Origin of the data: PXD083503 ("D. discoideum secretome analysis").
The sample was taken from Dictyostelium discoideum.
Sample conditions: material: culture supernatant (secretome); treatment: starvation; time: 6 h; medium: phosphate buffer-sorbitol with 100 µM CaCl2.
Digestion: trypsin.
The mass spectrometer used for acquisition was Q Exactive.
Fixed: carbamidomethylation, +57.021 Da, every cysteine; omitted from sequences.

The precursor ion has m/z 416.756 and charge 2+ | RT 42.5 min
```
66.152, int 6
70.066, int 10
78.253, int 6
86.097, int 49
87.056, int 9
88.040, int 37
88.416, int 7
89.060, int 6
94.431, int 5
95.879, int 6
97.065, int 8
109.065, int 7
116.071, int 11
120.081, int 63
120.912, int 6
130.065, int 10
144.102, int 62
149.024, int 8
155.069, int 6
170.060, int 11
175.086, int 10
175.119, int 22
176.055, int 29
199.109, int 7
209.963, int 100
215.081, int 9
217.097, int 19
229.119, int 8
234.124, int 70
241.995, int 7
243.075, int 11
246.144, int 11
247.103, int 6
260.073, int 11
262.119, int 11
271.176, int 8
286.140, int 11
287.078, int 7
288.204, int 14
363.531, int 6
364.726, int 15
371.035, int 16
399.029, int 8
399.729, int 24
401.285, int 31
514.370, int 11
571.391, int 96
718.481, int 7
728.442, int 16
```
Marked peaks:
m/z 175.119: y1
m/z 288.204: y2
m/z 401.285: y3
m/z 514.370: y4
m/z 571.391: y5
m/z 262.119: b2
m/z 271.176: y2-NH3
m/z 87.056: a1
m/z 234.124: a2
m/z 86.097: immonium L/I
m/z 120.081: immonium F
Best candidate: NFGLLIR
Certainty: 98%
Mods: none; Calculated mass: 831.4967 Da; Intensity explained: 41%; Bond coverage: 5 of 6; Organism: Dictyostelium discoideum